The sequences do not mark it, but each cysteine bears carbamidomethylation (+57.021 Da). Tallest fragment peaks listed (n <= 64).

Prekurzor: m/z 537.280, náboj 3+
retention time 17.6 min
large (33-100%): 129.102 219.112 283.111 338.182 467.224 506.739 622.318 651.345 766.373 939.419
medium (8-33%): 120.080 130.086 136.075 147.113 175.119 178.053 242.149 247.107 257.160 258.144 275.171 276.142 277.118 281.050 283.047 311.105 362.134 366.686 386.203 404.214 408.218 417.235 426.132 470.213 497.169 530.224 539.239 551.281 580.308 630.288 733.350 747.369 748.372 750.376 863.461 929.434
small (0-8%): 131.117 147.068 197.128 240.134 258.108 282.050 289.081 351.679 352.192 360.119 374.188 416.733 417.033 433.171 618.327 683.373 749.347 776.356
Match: KM(+15.99)KDVELQAFEQK
Certainty: very strong, 99%
PTMs: oxidation on M2 | Intensity explained: 26% | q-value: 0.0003 | Measured neutral mass: 1608.818 Da
Peaks accounted for:
622.318 → y5
129.102 → y1-H2O
258.144 → y2-NH3
733.350 → y6-NH3
386.203 → y3-H2O
120.080 → imm F
275.171 → y2
551.281 → y4
750.376 → y6
147.113 → y1
366.686 → y6-H2O²⁺
130.086 → y1-NH3
257.160 → y2-H2O
863.461 → y7
404.214 → y3
747.369 → b6
374.188 → b6²⁺
683.373 → b6-CH4SO
618.327 → b5

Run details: Sample conditions: material: biological traces on historical clothing; extract: SDS-PAGE single band, trypsin digest. Digestion enzyme: trypsin. MS used: Orbitrap Astral.